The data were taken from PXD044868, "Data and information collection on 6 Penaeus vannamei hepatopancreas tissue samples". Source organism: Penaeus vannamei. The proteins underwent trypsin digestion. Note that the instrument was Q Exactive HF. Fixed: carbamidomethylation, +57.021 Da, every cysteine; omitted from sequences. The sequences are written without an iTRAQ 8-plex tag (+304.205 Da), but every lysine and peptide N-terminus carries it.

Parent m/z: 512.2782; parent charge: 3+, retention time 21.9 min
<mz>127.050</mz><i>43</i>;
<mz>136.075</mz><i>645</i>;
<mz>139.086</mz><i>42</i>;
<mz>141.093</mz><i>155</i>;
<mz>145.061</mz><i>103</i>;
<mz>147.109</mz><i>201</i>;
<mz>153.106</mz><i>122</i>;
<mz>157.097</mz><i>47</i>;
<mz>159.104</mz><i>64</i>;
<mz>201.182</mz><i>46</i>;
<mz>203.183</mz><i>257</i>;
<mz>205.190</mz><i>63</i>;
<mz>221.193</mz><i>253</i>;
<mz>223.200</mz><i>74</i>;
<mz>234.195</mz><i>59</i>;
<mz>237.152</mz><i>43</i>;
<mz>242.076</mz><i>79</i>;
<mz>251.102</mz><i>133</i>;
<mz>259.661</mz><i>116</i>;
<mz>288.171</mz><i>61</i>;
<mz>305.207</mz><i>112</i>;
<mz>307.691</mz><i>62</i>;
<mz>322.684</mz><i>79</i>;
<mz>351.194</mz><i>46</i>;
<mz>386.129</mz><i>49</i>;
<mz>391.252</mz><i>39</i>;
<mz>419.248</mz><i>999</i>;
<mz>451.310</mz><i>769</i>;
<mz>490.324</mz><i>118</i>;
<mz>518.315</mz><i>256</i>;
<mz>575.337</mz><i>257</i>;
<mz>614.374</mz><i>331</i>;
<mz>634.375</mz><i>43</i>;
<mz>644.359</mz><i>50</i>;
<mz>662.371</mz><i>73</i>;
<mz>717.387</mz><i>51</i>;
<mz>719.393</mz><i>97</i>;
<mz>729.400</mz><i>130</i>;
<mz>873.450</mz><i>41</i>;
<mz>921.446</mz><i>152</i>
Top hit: NVGSGSDYK
Reliability: high, 99%
PTMs: only the fixed ones; Molecular formula: C52[13C]14H107N17[15N]2O22; Theoretical neutral mass: 1533.8248 Da; Bonds covered: 8 of 8; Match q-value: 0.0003; Protein match: glutamate carboxypeptidase II (C7M84_003149, A0A423TNU3); Protein's organism: Penaeus vannamei; Neutral mass: 1533.813 Da; Residues the ladder does not order: none
Peak labels:
419.248: b1+
451.310: y1+
136.075: Imm-Y
614.374: y2+
575.337: b3+
518.315: b2+
921.446: b7+
729.400: y3+
490.324: a2+
305.207: cleaved tag
145.061: int GS
719.393: b5+
662.371: b4+
307.691: y2++
644.359: b4-H2O+
157.097: int VG
634.375: a4+
127.050: int GS-H2O
873.450: y5+
391.252: a1+